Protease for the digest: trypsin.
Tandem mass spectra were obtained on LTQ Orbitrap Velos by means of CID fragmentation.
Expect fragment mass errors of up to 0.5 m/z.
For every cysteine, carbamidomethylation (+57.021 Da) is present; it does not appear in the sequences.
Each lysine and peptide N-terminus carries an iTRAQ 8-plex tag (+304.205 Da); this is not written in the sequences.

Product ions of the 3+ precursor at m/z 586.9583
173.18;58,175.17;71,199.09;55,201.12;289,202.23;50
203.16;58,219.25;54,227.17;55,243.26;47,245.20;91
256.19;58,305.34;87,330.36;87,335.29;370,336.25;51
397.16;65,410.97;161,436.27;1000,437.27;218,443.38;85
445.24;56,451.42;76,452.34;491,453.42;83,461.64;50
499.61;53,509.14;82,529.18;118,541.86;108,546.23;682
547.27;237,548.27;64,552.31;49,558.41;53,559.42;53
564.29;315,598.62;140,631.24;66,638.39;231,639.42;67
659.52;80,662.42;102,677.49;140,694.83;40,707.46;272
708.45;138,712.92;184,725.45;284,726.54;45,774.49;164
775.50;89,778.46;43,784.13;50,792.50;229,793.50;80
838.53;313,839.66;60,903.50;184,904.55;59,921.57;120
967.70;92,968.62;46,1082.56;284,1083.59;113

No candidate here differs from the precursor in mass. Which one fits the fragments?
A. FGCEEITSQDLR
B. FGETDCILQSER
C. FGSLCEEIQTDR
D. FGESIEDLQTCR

Answer: D
Matches among the b and y ions: 5 for A, 5 for B, 4 for C and 16 for D.

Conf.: 99%
Assigned peaks: 175.17 (y(1)) | 335.29 (y(2)) | 436.27 (y(3)) | 564.29 (y(4)) | 677.49 (y(5)) | 792.50 (y(6)) | 921.57 (y(7)) | 452.34 (b(1)) | 638.39 (b(3)) | 725.45 (b(4)) | 838.53 (b(5)) | 967.70 (b(6)) | 1082.56 (b(7)) | 541.86 (b(7)^2) | 598.62 (b(8)^2) | 662.42 (b(9)^2) | 712.92 (b(10)^2) | 903.50 (y(7)-H2O) | 552.31 (y(9)-H2O^2) | 707.46 (b(4)-H2O) | 784.13 (b(11)-H2O^2) | 437.27 (y(3) iso1) | 453.42 (b(1) iso1) | 639.42 (b(3) iso1) | 708.45 (b(4)-H2O iso1) | 726.54 (b(4) iso1) | 793.50 (y(6) iso1) | 839.66 (b(5) iso1) | 904.55 (y(7)-H2O iso1) | 968.62 (b(6) iso1) | 1083.59 (b(7) iso1)